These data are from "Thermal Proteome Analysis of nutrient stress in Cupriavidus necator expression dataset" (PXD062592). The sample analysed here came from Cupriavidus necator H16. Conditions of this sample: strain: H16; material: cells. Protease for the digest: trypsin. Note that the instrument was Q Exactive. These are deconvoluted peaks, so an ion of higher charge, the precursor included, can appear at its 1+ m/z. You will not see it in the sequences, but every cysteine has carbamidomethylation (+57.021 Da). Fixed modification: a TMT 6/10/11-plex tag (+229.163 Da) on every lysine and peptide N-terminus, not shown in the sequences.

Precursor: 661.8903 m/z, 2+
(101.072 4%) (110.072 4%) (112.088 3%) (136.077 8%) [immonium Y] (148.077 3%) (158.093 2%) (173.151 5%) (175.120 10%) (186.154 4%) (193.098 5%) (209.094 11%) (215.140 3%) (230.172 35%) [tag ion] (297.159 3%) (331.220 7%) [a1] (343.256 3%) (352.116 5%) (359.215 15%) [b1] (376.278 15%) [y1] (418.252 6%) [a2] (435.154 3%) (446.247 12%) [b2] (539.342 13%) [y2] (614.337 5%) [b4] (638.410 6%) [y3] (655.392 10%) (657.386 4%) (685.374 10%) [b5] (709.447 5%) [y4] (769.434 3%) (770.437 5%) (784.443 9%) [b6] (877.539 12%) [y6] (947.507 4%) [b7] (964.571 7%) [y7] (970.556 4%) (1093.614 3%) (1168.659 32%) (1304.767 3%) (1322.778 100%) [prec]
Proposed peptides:
#1 ESPAAVYK: 99%
Modifications: only the fixed ones; Calculated mass: 1321.7647 Da; Bonds covered: 6 of 7; Taxon: Cupriavidus necator; Precursor neutral mass: 1321.766 Da